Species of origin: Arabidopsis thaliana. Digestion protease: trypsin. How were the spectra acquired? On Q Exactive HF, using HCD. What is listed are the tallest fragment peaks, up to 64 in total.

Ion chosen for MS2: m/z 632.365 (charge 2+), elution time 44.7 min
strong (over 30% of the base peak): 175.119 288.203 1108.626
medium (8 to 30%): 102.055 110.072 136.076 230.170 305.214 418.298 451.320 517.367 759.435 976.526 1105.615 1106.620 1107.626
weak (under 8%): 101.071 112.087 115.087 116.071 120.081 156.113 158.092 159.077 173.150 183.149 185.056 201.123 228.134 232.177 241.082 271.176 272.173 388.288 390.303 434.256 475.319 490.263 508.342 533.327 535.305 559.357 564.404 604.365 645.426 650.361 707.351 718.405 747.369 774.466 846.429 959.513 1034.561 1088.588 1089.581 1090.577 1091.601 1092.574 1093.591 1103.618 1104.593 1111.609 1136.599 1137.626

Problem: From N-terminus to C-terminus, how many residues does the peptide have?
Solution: Residues: 8.

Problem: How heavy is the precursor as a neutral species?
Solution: 1262.715 Da = 2 × (m/z − 1.00728).

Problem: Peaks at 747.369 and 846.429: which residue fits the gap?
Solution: Gap: 99.060 | Match: valine (V) | Residue mass: 99.068

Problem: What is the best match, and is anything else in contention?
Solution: [+304.2071]-LVQESDIR
Confidence: 98%
Lower-ranked matches: none found

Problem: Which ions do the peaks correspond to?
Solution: 288.203 -> y2; 175.119 -> y1; 418.298 -> b1; 305.214 -> intact tag; 976.526 -> b6; 102.055 -> imm E; 517.367 -> b2; 271.176 -> y2-NH3; 158.092 -> y1-NH3; 390.303 -> a1; 645.426 -> b3; 490.263 -> y4; 112.087 -> imm R-NH3; 846.429 -> y7; 101.071 -> imm Q; 774.466 -> b4; 228.134 -> internal VQ; 747.369 -> y6

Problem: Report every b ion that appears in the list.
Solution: b1, b2, b3, b4 and b6.

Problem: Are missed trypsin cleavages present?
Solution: None were missed.